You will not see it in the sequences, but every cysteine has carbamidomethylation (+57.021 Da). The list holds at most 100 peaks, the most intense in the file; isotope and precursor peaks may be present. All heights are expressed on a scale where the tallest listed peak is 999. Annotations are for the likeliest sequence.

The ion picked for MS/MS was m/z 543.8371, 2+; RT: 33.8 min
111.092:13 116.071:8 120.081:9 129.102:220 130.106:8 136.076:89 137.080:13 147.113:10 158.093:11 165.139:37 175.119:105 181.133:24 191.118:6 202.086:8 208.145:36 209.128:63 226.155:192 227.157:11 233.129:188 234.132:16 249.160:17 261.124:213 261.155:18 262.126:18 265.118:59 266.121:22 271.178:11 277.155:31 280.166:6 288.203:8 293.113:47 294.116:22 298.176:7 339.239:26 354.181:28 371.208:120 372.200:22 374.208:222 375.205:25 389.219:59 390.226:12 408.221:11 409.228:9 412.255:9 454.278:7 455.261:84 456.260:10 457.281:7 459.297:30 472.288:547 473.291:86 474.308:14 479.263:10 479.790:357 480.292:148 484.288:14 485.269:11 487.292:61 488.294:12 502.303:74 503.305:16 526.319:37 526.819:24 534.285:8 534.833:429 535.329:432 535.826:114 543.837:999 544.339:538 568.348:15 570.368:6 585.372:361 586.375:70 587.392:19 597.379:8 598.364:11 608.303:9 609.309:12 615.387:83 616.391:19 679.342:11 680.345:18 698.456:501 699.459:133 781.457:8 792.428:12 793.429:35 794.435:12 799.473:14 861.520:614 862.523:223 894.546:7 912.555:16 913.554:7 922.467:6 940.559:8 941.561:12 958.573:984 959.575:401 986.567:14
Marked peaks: {"175.119": "y1", "288.203": "y2", "472.288": "y4", "585.372": "y5", "698.456": "y6", "861.520": "y7", "958.573": "y8", "479.790": "y8(2+)", "226.155": "b2", "389.219": "b3", "502.303": "b4", "615.387": "b5", "799.473": "b7", "912.555": "b8", "158.093": "y1-NH3", "271.178": "y2-NH3", "454.278": "y4-H2O", "455.261": "y4-NH3", "568.348": "y5-NH3", "940.559": "y8-H2O", "208.145": "b2-H2O", "209.128": "b2-NH3", "371.208": "b3-H2O", "484.288": "b4-H2O", "597.379": "b5-H2O", "598.364": "b5-NH3", "781.457": "b7-H2O", "894.546": "b8-H2O", "474.308": "a4", "587.392": "a5", "534.833": "precursor-H2O(2+)", "535.329": "precursor-NH3(2+)", "543.837": "precursor(2+)", "233.129": "int PY-CO", "249.160": "int YL-CO", "261.124": "int PY", "277.155": "int YL", "280.166": "int LPS-H2O", "298.176": "int LPS", "374.208": "int PYL", "487.292": "int PYLL", "136.076": "imm Y", "137.080": "imm Y M+1", "227.157": "b2 M+1", "234.132": "int PY-CO M+1", "262.126": "int PY M+1", "390.226": "b3 M+1", "473.291": "y4 M+1", "480.292": "y8(2+) M+1", "488.294": "int PYLL M+1", "503.305": "b4 M+1", "535.826": "precursor-NH3(2+) M+1", "544.339": "precursor(2+) M+1", "586.375": "y5 M+1", "616.391": "b5 M+1", "699.459": "y6 M+1", "862.523": "y7 M+1", "913.554": "b8 M+1", "959.575": "y8 M+1"}
First choice: KPYLLPSIR
Match confidence: 0.99
PTMs: none
Monoisotopic mass: 1085.6597 Da
Observed mass: 1085.660 Da
Probably mixed in: YELAEAFNK (2+, m/z 542.77): y1 147.113, y2 261.155, b2 293.113, y3 408.221, y4 479.263, y5 608.303, y6 679.342, y7 792.428

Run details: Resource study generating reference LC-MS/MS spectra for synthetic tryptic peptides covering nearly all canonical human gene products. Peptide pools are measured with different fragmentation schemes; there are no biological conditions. Sample conditions: run type: standard. Fragmentation by HCD. The peptides are synthetic standards.